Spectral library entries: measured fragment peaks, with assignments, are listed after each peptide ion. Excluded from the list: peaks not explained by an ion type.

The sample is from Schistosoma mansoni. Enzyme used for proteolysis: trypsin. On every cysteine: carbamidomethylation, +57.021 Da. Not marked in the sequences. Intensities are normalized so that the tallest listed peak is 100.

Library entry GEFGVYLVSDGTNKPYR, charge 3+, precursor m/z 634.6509
	136.076 [44] "immonium Y"
	159.077 [13] "a2"
	159.112 [7] "internal VS-CO"
	175.119 [13] "y1"
	185.165 [19] "internal LV-CO"
	187.072 [12] "b2"
	187.108 [12] "internal VS"
	205.097 [10] "internal FG"
	213.160 [7] "internal LV"
	249.159 [24] "internal YL-CO"
	263.139 [5] "internal VY"
	277.154 [18] "internal YL"
	304.165 [5] "internal FGV"
	320.160 [15] "internal GVY"
	433.244 [4] "internal GVYL"
	435.234 [22] "y3"
	563.334 [8] "y4"
	677.372 [7] "y5"
	778.415 [9] "y6"
	835.442 [52] "y7"
	950.470 [16] "y8"
	1019.494 [9] "y9-H2O"
	1020.479 [6] "y9-NH3"
	1037.500 [100] "y9"
	1118.561 [5] "y10-H2O"
	1119.542 [4] "y10-NH3"
	1136.566 [66] "y10"
	1249.657 [24] "y11"
	1412.720 [9] "y12"
Estimated probability: 99%

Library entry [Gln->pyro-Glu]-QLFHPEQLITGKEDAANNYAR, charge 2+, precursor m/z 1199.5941
	175.119 [42] "y1"
	197.129 [12] "a2"
	355.161 [34] "b3-NH3"
	468.243 [23] "internal PEQL"
	481.257 [98] "a4"
	509.250 [83] "b4"
	708.342 [16] "y6"
	735.341 [21] "b6"
	779.378 [100] "y7"
	863.398 [44] "b7"
	976.478 [37] "b8"
	1005.492 [9] "y18-NH3(2+)"
	1023.453 [10] "y9"
	1089.571 [10] "b9"
	1208.562 [62] "y11"
	1309.608 [81] "y12"
	1422.685 [26] "y13"
	1535.791 [18] "y14"
Estimated probability: 99%

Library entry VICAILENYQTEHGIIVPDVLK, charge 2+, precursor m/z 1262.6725
	185.164 [18] "a2"
	213.159 [21] "b2"
	260.196 [17] "y2"
	312.155 [63] "internal VPD"
	345.159 [62] "internal ICA"
	359.264 [18] "y3"
	373.189 [51] "b3"
	416.233 [7] "a4"
	425.237 [8] "internal IVPD"
	444.226 [69] "b4"
	458.243 [21] "internal ICAI"
	557.310 [27] "b5"
	571.345 [100] "y5"
	670.410 [18] "y6"
	953.611 [11] "y9"
	1090.669 [7] "y10"
	1741.839 [25] "b15"
	1854.927 [16] "b16"
	1968.021 [11] "y17"
Estimated probability: 99%